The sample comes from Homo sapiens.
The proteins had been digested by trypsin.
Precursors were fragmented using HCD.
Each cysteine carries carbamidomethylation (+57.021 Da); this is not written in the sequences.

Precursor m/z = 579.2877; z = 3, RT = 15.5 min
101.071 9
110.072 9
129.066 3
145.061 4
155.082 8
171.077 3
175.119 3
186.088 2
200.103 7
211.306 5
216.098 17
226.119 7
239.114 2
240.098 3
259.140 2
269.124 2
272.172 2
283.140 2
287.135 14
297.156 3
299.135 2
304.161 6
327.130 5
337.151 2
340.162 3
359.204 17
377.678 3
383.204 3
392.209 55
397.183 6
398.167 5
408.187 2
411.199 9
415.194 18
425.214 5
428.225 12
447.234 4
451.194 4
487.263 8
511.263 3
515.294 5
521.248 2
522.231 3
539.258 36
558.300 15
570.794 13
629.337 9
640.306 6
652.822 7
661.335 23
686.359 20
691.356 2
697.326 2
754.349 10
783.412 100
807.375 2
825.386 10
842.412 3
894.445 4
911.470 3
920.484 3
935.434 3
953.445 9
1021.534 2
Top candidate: SGAAQPGAGGAQPGAAQPSR, firm
Modified residues: none
Formula: C70H114N26O26
Theoretical neutral mass: 1734.8398 Da
Mass error: +0.9 ppm
Bonds covered: 15 of 19
Observed mass: 1734.841 Da
Order taken from the database: S1-G2, P6-A8, P18-S19
Peaks accounted for:
101.07	immonium Q
129.07	internal GA
145.06	b2
155.08	internal PG
175.12	y1
186.09	internal GAG
200.10	internal AQ
216.10	b3
226.12	internal QP
259.14	a4
269.12	b4-18
283.14	internal QPG
287.14	b4
297.16	internal AQP
340.16	internal PGAGG
359.20	y3
383.20	y8-18^2
392.21	y8^2
397.18	b5-18
398.17	b5-17
411.20	internal PGAGGA
415.19	b5
425.21	internal PGAAQ
447.23	y9-18^2
487.26	y4
511.26	y11-18^2
558.30	y5
629.34	y6
640.31	b8
652.82	y15-17^2
661.34	y15^2
686.36	y7
697.33	b9
754.35	b10
783.41	y8
807.38	b11-18
825.39	b11
894.45	y9-17
911.47	y9
935.43	b12-18
953.45	b12